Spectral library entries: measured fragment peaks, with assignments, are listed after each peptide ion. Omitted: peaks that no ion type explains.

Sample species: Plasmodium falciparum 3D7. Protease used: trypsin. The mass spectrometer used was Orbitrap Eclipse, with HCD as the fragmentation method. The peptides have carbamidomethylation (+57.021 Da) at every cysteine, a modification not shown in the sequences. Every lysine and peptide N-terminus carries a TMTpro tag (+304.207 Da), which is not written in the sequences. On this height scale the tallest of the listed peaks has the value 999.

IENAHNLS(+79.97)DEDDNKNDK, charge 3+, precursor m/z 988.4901
{110.071, 670} H immonium
{305.215, 852} intact tag
{390.304, 473} a1
{418.299, 724} b1
{451.320, 999} y1
{492.265, 120} b6(2+)
{547.343, 295} b2
{566.347, 235} y2
{613.871, 139} y5(2+)
{633.390, 94} a3
{661.386, 435} b3
{680.392, 202} y3
{704.426, 93} a4
{732.421, 499} b4
{841.486, 189} a5
{869.479, 246} b5
{983.520, 229} b6
Confidence: very high, 99%

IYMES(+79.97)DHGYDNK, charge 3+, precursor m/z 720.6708
{110.071, 999} H immonium
{136.076, 88} Y immonium
{195.088, 106} internal-HG
{253.093, 39} internal-DH
{295.111, 40} internal-YM
{305.215, 491} intact tag
{390.304, 180} a1
{418.299, 596} b1
{451.321, 312} y1
{473.177, 54} internal-DHGY
{519.271, 88} y6(2+)
{519.772, 92} y6(2+) 13C
{565.364, 444} y2
{567.783, 241} y7-18(2+)
{568.284, 257} y7-18(2+) 13C
{581.363, 448} b2
{581.781, 236} b7-98(2+)
{610.291, 176} b8-98(2+)
{610.793, 251} b8-98(2+) 13C
{680.391, 356} y3
{684.408, 48} a3
{712.403, 239} b3
{741.337, 53} y10-98(2+)
{749.338, 77} b10-98(2+)
{749.838, 138} b10-98(2+) 13C
{841.446, 78} b4
{843.454, 222} y4
{900.476, 403} y5
{910.473, 47} b5-98
{911.472, 55} b5-98 13C
{1025.494, 523} b6-98
{1037.536, 63} y6
Confidence: very high, 99%